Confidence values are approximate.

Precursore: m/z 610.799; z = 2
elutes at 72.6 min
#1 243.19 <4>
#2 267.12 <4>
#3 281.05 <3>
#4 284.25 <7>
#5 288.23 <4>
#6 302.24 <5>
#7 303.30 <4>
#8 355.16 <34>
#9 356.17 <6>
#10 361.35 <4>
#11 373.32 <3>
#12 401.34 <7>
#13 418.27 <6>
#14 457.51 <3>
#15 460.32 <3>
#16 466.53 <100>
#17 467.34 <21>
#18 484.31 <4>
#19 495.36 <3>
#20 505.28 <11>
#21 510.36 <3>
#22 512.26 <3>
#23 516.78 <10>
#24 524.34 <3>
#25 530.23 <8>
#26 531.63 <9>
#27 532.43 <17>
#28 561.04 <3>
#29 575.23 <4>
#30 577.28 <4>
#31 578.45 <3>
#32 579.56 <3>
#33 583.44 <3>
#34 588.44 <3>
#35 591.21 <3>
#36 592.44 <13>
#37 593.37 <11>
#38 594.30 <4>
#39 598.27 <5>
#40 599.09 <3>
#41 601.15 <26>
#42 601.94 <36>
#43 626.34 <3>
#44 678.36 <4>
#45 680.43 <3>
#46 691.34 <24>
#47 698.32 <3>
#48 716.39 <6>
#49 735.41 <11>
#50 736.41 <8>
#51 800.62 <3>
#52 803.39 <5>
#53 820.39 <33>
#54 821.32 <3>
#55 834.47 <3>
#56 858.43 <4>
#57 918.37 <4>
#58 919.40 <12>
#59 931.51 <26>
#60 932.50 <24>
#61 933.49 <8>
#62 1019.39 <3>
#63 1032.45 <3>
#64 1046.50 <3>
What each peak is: b3-H2O (284.25); b3 (302.24); a4 (373.32); b4 (401.34); y3 (418.27); y4 (505.28); b5-H2O (512.26); y8^2+ (516.78); b5 (530.23); precursor-H2O^2+ (601.94); y5 (691.34); b6-H2O (698.32); b6 (716.39); y6 (820.39); y6 iso1 (821.32); b8 (918.37); y7 (919.40); y8 (1032.45); b9 (1046.50)
Rank 1: STLVEWSDQR 0.99
Modified residues: none; Calculated monoisotopic mass: 1219.5833 Da; Share of listed intensity explained: 30%; Cleavages seen: 8 of 9; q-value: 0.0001; Observed mass: 1219.583 Da; Order not shown by the fragments: S1-T2

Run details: Sample species: Magallana gigas. For digestion, trypsin was used. Peptides were fragmented with CID. Fragments were measured at unit resolution, so match them within 0.5 m/z.